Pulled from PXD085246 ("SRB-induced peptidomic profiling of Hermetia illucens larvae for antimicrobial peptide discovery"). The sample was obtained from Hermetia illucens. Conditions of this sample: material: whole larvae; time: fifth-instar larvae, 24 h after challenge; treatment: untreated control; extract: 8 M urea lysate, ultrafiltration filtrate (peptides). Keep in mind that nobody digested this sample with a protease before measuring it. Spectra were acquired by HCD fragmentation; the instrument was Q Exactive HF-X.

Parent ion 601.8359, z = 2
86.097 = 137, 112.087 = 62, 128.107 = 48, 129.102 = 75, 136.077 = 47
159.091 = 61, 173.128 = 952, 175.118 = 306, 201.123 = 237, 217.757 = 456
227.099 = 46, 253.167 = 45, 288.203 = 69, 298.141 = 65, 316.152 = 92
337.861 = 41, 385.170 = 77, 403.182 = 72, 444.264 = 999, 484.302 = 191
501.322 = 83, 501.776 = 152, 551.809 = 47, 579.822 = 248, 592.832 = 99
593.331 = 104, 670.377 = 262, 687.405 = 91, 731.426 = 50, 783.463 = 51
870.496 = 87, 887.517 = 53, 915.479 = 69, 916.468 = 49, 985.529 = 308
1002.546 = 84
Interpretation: TVDSLWGRLR (99%)
Chemical formula: C53H87N17O15
Share of listed intensity explained: 79%
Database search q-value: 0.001
Observed mass: 1201.657 Da
Residues the ladder does not order: T1-V2, G7-R8
Peak annotations:
86.097 = 137 [imm L/I], 112.087 = 62 [imm R-NH3], 128.107 = 48 [unassigned], 129.102 = 75 [unassigned], 136.077 = 47 [unassigned]
159.091 = 61 [imm W], 173.128 = 952 [a2], 175.118 = 306 [y1], 201.123 = 237 [b2], 217.757 = 456 [unassigned]
227.099 = 46 [unassigned], 253.167 = 45 [unassigned], 288.203 = 69 [y2], 298.141 = 65 [b3-H2O], 316.152 = 92 [b3]
337.861 = 41 [unassigned], 385.170 = 77 [b4-H2O], 403.182 = 72 [b4], 444.264 = 999 [y7^2], 484.302 = 191 [y4-NH3]
501.322 = 83 [y4], 501.776 = 152 [y8^2], 551.809 = 47 [unassigned], 579.822 = 248 [unassigned], 592.832 = 99 [prec-H2O^2]
593.331 = 104 [prec-H2O^2 iso1], 670.377 = 262 [y5-NH3], 687.405 = 91 [y5], 731.426 = 50 [unassigned], 783.463 = 51 [y6-NH3]
870.496 = 87 [y7-NH3], 887.517 = 53 [y7], 915.479 = 69 [unassigned], 916.468 = 49 [unassigned], 985.529 = 308 [y8-NH3]
1002.546 = 84 [y8]